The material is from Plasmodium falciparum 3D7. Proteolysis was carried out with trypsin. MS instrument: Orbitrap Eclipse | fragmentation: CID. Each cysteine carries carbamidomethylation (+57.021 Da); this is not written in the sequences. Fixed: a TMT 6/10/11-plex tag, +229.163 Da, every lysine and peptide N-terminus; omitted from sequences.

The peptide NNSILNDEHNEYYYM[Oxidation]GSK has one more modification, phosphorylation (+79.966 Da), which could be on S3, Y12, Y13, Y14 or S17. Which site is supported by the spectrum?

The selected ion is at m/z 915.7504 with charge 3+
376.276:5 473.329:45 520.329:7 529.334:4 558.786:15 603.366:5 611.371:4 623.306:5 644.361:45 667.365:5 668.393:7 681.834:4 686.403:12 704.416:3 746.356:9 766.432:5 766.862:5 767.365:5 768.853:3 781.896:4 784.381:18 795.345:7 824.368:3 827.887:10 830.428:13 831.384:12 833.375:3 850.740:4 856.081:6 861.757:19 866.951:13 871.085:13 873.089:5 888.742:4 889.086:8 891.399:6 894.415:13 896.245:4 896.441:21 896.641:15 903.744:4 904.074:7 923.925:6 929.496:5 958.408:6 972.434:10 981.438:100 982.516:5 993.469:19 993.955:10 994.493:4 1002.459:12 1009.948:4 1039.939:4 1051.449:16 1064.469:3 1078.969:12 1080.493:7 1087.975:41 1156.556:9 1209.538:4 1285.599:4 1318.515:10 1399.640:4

When tested against b11++ at 795.345, b7 at 1080.493 and y7 at 1156.556, the placement at S3 holds and the placement at Y12 does not. For b11++ at 795.345, b7 at 1080.493 and y7 at 1156.556, S3 gives a match and placement on Y13 gives none. b11++ at 795.345, y5 at 830.428 and y7 at 1156.556 will fit S3 but will not fit Y14. Localized to S3: NNS[Phospho]ILNDEHNEYYYM[Oxidation]GSK.

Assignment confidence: 99%
Fragment matches:
* 376.276 = y1
* 520.329 = y3
* 667.365 = y4
* 830.428 = y5
* 1156.556 = y7
* 1285.599 = y8
* 1399.640 = y9
* 768.853 = y10++
* 833.375 = y11++
* 1080.493 = b7
* 1209.538 = b8
* 795.345 = b11++
* 958.408 = b13++
* 1039.939 = b14++
* 603.366 = y4-CH4SO
* 766.432 = y5-CH4SO
* 929.496 = y6-CH4SO
* 824.368 = y11-H2O++
* 982.516 = b7-H3PO4
* 681.834 = b10-H3PO4++
* 746.356 = b11-H3PO4++
* 827.887 = b12-H3PO4++
* 1064.469 = b15-H3PO4++
* 894.415 = prec-CH4SO+++